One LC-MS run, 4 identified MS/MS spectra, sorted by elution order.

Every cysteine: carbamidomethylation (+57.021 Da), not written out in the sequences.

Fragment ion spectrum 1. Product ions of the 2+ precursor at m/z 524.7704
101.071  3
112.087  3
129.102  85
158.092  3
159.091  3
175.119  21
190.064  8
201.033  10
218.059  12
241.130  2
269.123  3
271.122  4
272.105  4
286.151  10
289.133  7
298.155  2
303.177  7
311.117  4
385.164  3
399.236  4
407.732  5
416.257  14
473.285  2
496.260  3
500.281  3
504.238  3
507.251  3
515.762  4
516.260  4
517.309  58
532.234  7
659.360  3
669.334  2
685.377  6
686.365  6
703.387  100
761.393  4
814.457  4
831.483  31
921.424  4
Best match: GCKWTLQR, 99%
Molecular formula: C45H73N15O12S
Monoisotopic mass: 1047.5284 Da
Residues whose order the peaks leave open: none
Assigned peaks:
immonium Q	101.071
immonium R-NH3	112.087
y1-NH3	158.092
immonium W	159.091
y1	175.119
a2	190.064
b2	218.059
y2-NH3	286.151
int. CK	289.133
y2	303.177
y3-NH3	399.236
y6-NH3^2	407.732
y3	416.257
y7^2	496.260
y4-NH3	500.281
a4	504.238
precursor-H2O^2	515.762
precursor-NH3^2	516.260
y4	517.309
b4	532.234
y5-H2O	685.377
y5-NH3	686.365
y5	703.387
y6-NH3	814.457
y6	831.483

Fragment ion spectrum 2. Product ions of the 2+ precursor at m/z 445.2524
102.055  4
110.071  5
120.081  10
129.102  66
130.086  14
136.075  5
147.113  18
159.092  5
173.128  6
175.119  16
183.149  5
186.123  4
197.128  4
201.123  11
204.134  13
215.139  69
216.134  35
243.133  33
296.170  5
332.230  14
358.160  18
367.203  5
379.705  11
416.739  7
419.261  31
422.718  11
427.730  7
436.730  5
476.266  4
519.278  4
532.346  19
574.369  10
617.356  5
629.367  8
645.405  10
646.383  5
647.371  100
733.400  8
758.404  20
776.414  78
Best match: IEDISKGK, 99%
Molecular formula: C38H68N10O14
Monoisotopic mass: 888.4916 Da
Residues whose order the peaks leave open: none
Assigned peaks:
immonium E	102.055
y1-H2O	129.102
y1-NH3	130.086
y1	147.113
int. IS-CO	173.128
y2-H2O	186.123
int. IS	201.123
y2	204.134
a2	215.139
int. SK	216.134
b2	243.133
y3	332.230
b3	358.160
y7-H2O^2	379.705
y4	419.261
y5	532.346
y6-H2O	629.367
y6	647.371
y7-H2O	758.404
y7	776.414

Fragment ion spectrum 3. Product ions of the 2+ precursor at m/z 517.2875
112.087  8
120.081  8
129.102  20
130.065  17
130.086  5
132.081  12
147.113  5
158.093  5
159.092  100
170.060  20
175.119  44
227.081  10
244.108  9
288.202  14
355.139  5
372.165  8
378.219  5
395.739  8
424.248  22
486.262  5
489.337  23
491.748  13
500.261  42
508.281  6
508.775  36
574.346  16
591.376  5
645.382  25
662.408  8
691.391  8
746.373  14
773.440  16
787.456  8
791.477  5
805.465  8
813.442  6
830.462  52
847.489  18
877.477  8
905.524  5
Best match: WGQAFRLR, 99%
Molecular formula: C48H72N16O10
Monoisotopic mass: 1032.5617 Da
Residues whose order the peaks leave open: F5-R6
Assigned peaks:
immonium R-NH3	112.087
immonium F	120.081
y1-NH3	158.093
immonium W	159.092
y1	175.119
b2	244.108
y2	288.202
b3-NH3	355.139
b3	372.165
y6^2	395.739
y7^2	424.248
precursor-H2O^2	508.281
precursor-NH3^2	508.775
y4-NH3	574.346
y4	591.376
y5-NH3	645.382
y5	662.408
b6	746.373
y6-NH3	773.440
y7-NH3	830.462
y7	847.489

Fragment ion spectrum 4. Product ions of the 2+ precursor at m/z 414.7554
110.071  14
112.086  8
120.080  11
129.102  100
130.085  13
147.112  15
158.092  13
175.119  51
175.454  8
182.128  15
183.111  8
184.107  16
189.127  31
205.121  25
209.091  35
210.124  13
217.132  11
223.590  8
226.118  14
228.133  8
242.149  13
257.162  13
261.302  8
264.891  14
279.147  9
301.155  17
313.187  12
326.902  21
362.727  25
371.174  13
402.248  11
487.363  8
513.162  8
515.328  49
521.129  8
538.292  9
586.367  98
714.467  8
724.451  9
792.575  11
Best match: NKALQVR, 99%
Molecular formula: C35H65N13O10
Monoisotopic mass: 827.4977 Da
Residues whose order the peaks leave open: Q5-V6
Assigned peaks:
immonium R-NH3	112.086
y1-NH3	158.092
y1	175.119
b2-NH3	226.118
y2-NH3	257.162
int. ALQ	313.187
y3	402.248
y4	515.328
b5-NH3	538.292
y5	586.367
y6	714.467

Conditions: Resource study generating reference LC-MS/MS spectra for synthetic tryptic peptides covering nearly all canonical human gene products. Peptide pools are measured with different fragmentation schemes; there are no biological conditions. Sample details: run type: standard. Fragmented by HCD. The sample consists of synthetic peptides.